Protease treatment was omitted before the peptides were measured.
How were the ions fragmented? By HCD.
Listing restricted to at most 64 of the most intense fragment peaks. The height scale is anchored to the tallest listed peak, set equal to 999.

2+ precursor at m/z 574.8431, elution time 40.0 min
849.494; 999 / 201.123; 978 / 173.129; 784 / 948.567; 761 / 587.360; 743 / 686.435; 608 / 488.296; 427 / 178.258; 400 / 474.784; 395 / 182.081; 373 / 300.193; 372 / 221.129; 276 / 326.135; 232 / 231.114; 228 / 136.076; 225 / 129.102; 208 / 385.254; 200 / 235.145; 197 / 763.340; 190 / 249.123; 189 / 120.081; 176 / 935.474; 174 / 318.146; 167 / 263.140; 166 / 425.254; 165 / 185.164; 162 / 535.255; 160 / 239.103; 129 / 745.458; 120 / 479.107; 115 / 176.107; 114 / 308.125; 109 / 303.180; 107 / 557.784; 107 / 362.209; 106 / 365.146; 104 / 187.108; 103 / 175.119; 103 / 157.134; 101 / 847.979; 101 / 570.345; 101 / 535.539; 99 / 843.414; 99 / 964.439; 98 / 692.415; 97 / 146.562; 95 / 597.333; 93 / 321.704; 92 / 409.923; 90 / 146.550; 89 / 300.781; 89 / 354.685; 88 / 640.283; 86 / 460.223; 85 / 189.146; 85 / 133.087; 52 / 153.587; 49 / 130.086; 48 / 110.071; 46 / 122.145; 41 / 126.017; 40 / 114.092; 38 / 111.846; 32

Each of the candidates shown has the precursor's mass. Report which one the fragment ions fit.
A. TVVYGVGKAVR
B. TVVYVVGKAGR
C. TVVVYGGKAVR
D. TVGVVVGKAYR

TVVYVVGKAGR (B). How many b and y ions match? 8 for A, 11 for B, 8 for C and 4 for D.

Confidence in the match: confident
Marked peaks: {"136.076": "imm. Y", "173.129": "a2+", "175.119": "y1+", "201.123": "b2+", "235.145": "int. VY-CO", "263.140": "int. VY", "300.193": "b3+", "303.180": "y3+", "362.209": "int. VVY", "425.254": "y8++", "474.784": "y9++", "488.296": "y5+", "570.345": "y6-NH3+", "587.360": "y6+", "686.435": "y7+", "849.494": "y8+", "948.567": "y9+"}